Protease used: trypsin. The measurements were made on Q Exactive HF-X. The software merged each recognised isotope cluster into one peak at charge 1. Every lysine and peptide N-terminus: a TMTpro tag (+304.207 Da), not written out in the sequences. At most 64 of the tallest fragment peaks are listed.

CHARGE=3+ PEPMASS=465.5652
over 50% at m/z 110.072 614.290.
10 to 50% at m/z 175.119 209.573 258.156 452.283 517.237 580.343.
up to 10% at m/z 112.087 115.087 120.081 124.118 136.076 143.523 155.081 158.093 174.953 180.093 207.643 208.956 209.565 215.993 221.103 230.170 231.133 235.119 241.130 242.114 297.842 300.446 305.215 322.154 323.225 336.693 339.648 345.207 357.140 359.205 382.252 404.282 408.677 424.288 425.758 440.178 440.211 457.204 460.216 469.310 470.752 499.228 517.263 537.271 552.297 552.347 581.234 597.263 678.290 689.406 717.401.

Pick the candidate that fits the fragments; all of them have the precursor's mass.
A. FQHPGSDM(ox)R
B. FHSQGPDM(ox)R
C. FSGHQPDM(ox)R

Result: A, FQHPGSDM(ox)R. b and y ions matched: 10 for A, 4 for B and 4 for C.

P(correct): 0.95
Peak identities: 110.07 (immonium H) | 112.09 (immonium R-NH3) | 120.08 (immonium F) | 155.08 (internal-PG) | 158.09 (y(1)-NH3) | 175.12 (y(1)) | 235.12 (internal-HP) | 242.11 (internal-PGS) | 258.16 (y(2)-CH4SO) | 305.22 (intact tag) | 322.15 (y(2)) | 339.65 (y(6) 2+) | 357.14 (internal-PGSD) | 359.21 (b(3) 2+) | 424.29 (a(1)) | 452.28 (b(1)) | 460.22 (y(4)-CH4SO) | 470.75 (b(6)-H2O 2+) | 517.24 (y(5)-CH4SO) | 537.27 (b(7) 2+) | 552.35 (a(2)) | 580.34 (b(2)) | 581.23 (y(5)) | 614.29 (y(6)-CH4SO) | 678.29 (y(6)) | 689.41 (a(3)) | 717.40 (b(3))